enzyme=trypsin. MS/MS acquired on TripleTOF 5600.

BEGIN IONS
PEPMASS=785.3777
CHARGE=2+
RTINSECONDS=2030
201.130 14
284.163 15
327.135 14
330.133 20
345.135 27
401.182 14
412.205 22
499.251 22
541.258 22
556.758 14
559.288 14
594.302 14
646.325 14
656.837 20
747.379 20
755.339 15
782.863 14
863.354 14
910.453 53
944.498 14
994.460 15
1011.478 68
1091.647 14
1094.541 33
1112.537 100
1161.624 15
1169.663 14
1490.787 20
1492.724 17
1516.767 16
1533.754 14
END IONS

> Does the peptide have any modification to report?
None.

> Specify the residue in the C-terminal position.
K, that is, lysine.

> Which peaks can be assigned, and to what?
ion	m/z
y5+	646.325
y6+	747.379
y7+	910.453
y8+	1011.478
y9+	1112.537
y11++	656.837
b4+	345.135
y8-NH3+	994.460
y9-H2O+	1094.541
b4-H2O+	327.135
b6-H2O+	541.258

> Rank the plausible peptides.
GAESITTYTFNTHK
Estimated probability: 99%

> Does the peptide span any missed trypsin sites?
No site was missed.

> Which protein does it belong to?
Centromere protein V (Cenpv, Q9CXS4), residues 174 to 187.

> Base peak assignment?
Peak m/z 1112.537 -> y9+: the last 9 residues (TTYTFNTHK), charge 1+.